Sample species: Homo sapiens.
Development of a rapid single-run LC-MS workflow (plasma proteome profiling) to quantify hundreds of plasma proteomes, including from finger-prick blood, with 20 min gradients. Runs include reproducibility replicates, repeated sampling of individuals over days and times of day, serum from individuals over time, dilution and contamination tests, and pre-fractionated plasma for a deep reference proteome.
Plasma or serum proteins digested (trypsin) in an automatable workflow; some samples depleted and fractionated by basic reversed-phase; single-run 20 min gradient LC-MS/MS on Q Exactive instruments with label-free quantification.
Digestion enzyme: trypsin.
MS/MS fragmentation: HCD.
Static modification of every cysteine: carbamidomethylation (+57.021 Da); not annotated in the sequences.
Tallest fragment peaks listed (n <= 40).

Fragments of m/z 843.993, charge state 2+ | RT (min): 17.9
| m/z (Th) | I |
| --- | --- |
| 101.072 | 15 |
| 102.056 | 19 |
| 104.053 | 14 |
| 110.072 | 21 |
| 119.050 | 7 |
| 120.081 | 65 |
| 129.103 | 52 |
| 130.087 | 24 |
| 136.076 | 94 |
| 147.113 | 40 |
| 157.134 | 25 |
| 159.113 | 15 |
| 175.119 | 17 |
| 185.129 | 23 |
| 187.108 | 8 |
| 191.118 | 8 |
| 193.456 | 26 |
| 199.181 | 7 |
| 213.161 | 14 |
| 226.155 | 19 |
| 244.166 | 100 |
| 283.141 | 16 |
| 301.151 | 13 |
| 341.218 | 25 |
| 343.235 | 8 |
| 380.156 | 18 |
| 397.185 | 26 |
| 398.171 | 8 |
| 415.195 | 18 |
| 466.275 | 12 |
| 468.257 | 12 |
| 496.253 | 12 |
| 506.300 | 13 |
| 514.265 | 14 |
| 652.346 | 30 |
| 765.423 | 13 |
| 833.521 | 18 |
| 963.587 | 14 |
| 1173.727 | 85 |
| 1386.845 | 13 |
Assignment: [+43.0058]-EKNVPLPVIAELPPK
Match probability: 99%
Not ruled out: -
Theoretical neutral mass: 1685.9716 Da; Source protein: Immunoglobulin heavy constant mu (IGHM, P01871); Position in protein: 98-112
Ions assigned: y2+ (244.17) | y11+ (1173.73) | y1-H2O+ (129.10) | y1+ (147.11) | b3-H2O+ (397.19) | y3+ (341.22) | internal IA-CO (157.13) | y1-NH3+ (130.09) | internal IA (185.13) | imm(E) (102.06) | y2-H2O+ (226.16) | b3+ (415.20) | b2-H2O+ (283.14) | y9+ (963.59) | b4+ (514.27) | internal VI (213.16) | b2+ (301.15) | y13+ (1386.85) | b4-H2O+ (496.25) | b3-NH3+ (398.17)